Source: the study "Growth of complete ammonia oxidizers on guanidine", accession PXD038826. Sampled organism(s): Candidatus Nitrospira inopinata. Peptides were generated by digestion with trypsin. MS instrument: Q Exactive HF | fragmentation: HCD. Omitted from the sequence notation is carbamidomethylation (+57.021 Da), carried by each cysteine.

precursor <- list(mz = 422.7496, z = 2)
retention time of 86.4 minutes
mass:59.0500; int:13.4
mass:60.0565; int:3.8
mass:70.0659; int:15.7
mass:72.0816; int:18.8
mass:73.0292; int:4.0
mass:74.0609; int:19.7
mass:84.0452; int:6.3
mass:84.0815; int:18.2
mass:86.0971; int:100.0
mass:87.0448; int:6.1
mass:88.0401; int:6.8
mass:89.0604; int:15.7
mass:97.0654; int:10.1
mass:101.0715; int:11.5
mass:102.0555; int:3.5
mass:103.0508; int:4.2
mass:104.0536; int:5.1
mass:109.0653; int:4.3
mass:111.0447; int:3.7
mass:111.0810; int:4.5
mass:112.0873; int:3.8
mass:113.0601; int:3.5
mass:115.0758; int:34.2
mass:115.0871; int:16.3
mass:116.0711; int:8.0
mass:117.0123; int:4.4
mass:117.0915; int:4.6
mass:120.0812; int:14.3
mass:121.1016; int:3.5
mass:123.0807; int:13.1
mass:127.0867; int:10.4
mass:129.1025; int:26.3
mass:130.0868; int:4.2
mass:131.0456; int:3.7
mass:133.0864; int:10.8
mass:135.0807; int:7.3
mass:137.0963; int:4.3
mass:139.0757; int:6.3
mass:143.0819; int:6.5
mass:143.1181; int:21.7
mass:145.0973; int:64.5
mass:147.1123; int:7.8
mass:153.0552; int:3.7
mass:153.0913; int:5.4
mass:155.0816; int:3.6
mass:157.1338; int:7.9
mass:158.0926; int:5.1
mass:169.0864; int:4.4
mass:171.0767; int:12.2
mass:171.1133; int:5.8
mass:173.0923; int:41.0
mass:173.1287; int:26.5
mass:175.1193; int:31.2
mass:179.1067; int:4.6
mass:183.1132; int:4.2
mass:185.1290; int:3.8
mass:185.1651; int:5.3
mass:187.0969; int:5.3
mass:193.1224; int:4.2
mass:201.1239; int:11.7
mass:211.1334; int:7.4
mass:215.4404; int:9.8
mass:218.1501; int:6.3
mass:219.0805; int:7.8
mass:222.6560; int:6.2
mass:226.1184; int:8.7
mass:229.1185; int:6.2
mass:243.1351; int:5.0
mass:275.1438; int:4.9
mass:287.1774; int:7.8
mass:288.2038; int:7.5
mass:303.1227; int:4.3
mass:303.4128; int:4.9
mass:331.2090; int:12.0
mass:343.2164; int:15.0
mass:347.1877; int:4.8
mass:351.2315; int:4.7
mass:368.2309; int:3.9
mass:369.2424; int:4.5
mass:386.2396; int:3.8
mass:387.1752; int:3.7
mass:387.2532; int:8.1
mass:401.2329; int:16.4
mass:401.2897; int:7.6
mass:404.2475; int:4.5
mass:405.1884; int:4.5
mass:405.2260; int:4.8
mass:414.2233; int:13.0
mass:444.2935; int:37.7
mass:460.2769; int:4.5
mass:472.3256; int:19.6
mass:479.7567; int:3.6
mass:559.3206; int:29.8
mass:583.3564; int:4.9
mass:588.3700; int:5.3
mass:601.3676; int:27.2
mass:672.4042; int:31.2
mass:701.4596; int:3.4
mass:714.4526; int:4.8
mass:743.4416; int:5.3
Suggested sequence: TALDLGVR
Probability: 99%
Modifications: none
Chemical formula: C36H65N11O12
Theoretical neutral mass: 843.4814 Da
Cleavages seen: 6 of 7
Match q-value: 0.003
Taxon: Candidatus Nitrospira
Measured neutral mass: 843.485 Da
Fragment ions:
72.0816 → immonium V
74.0609 → a1
86.0971 → immonium L/I
88.0401 → immonium D
112.0873 → immonium R-NH3
145.0973 → a2
155.0816 → b2-H2O
158.0926 → y1-NH3
173.0923 → b2
175.1193 → y1
331.2090 → y3
444.2935 → y4
559.3206 → y5
672.4042 → y6
743.4416 → y7